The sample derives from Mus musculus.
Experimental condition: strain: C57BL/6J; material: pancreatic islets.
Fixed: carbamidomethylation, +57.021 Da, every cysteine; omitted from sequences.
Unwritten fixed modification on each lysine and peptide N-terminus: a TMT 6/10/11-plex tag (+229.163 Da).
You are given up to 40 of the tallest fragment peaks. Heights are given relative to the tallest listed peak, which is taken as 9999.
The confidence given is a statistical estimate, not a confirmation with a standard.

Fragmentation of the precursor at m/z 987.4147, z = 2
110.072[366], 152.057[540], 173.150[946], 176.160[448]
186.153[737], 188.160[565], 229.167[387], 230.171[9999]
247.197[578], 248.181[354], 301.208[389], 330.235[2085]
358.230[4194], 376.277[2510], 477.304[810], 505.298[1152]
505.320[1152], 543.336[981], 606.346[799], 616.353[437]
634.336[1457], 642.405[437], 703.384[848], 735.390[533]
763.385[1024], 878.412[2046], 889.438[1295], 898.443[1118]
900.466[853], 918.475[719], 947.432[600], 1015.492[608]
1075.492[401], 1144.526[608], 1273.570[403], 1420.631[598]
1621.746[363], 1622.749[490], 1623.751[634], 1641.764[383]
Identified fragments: 376.277 [y1 +K], 505.320 [y2 +E], 358.230 [b1 +Q], 505.298 [b2 +F], 634.336 [b3 +E], 763.385 [b4 +E], 878.412 [b5 +D], 616.353 [y3-H2O], 703.384 [y4-H3PO4], 947.432 [b6-H3PO4], 1075.492 [b7-H3PO4], 330.235 [a1], 477.304 [a2], 606.346 [a3], 735.390 [a4], 230.171 [tag ion]
Ranked matches:
- QFEEDS[+79.9663]QS[+79.9663]EEK (0.99)
Modifications: phosphorylation on S6 and phosphorylation on S8; Elemental formula: C71[13C]8H124N16[15N]2O36P2; Theoretical neutral mass: 1972.8110 Da; Explained intensity: 67%; Bond coverage: 7 of 10; Organism: Mus musculus; Precursor neutral mass: 1972.815 Da; Stretches of unproven order: S6-E9